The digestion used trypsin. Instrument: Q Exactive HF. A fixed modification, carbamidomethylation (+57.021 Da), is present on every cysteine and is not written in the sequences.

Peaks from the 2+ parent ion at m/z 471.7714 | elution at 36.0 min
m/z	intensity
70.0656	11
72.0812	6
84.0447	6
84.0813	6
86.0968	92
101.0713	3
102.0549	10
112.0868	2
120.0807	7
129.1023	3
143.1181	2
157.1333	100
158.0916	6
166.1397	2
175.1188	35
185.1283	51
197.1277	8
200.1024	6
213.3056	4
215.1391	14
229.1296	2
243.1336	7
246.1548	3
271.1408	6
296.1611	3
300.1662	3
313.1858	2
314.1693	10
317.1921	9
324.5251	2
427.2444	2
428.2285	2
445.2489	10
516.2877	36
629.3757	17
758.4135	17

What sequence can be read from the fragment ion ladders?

Precursor m/z 471.7714, charge 2+, neutral mass 941.528 Da.

The y series goes from the C-terminus, and its starting value is water plus a proton (19.018):
y1 175.1188: +156.1010 = R
y2 246.1548: +71.0360 = A
y3 317.1921: +71.0373 = A
y4 445.2489: +128.0568 = Q
y5 516.2877: +71.0388 = A
y6 629.3757: +113.0880 = L/I
y7 758.4135: +129.0378 = E
Going from the last y ion to the whole peptide (MH+): 184.12 = a gap, perhaps A + L/I

Beginning at a proton (1.007), read the b ions from the N-terminus:
b2 185.1283: +184.1210 = a gap, perhaps A + L/I
b3 314.1693: +129.0410 = E

These singly charged ions give only part of the sequence: (184.1210 Da)ELAQAAR. I and L are not distinguished.

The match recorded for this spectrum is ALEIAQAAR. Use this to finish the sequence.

184.1210 Da is AL, whose residues add up to 184.121.
Calculated mass 941.529 Da; observed 941.528 Da.

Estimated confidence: confident, 99%
Matched peaks: 84.04 is imm. E-H2O; 86.10 is imm. L/I; 101.07 is imm. Q; 102.05 is imm. E; 112.09 is imm. R-NH3; 157.13 is a2; 158.09 is y1-NH3; 175.12 is y1; 185.13 is b2; 200.10 is int AQ; 215.14 is int LE-CO; 229.13 is y2-NH3; 243.13 is int LE; 246.15 is y2; 271.14 is int AQA; 296.16 is b3-H2O; 300.17 is y3-NH3; 313.19 is int IAQ; 314.17 is b3; 317.19 is y3; 427.24 is y8-H2O++; 428.23 is y4-NH3; 445.25 is y4; 516.29 is y5; 629.38 is y6; 758.41 is y7